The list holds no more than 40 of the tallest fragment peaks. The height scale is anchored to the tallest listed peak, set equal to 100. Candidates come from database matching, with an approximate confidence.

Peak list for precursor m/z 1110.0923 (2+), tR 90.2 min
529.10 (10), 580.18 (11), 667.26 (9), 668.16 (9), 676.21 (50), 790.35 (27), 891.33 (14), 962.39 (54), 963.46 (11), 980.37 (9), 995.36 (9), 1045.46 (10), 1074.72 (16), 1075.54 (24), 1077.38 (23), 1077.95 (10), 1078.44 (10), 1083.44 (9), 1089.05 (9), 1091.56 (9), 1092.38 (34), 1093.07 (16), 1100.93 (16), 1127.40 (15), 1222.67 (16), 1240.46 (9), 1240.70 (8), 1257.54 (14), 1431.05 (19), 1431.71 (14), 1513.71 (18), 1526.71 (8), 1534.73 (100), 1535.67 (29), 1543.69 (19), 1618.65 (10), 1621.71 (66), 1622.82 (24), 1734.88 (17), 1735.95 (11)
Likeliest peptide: QITAALSPTNFIATNPQLYR
Assignment confidence: fairly high
Modifications: none
Error: -2.1 ppm
Bonds covered: 9 of 19
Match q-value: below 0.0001
Measured neutral mass: 2218.170 Da
Ions assigned:
580.18 b6-H2O+
667.26 b7-H2O+
676.21 y5+
790.35 y6+
891.33 y7+
962.39 y8+
963.46 y8+ isotope
980.37 b10-NH3+
1075.54 y9+
1100.93 p-H2O++
1127.40 b11-NH3+
1222.67 y10+
1240.46 b12-NH3+
1257.54 b12+
1526.71 b15-NH3+
1534.73 y13+
1535.67 y13+ isotope
1543.69 b15+
1621.71 y14+
1622.82 y14+ isotope
1734.88 y15+
1735.95 y15+ isotope

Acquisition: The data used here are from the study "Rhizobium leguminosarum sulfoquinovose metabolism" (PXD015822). The sample comes from Rhizobium cf. leguminosarum. Proteolytic enzyme: trypsin. Instrument used: LTQ Orbitrap Elite. Fragmentation used: CID. Fragment m/z values are accurate only to about 0.5.